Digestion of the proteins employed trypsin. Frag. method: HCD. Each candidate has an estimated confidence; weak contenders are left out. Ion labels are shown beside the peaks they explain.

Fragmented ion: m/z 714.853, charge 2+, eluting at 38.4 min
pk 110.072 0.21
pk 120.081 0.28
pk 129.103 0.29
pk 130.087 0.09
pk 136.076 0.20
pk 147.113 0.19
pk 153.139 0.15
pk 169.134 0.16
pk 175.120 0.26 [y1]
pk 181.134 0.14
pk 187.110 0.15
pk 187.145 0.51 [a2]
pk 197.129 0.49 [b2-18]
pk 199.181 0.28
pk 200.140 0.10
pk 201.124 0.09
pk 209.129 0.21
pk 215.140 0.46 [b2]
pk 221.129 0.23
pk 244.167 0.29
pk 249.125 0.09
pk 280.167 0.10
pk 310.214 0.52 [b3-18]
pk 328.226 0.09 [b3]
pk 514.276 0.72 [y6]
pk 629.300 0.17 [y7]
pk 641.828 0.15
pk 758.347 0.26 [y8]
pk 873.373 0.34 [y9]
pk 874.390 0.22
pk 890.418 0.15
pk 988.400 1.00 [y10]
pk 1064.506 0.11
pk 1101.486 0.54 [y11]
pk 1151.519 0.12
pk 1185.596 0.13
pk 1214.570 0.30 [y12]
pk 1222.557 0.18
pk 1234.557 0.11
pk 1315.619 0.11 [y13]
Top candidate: ITLIDDEDGPGGAR
Chance of being right: 0.99
Chemical formula: C59H97N17O24 | Theoretical neutral mass: 1427.6892 Da | Share of listed intensity explained: 57% | Bond coverage: 9 of 13 | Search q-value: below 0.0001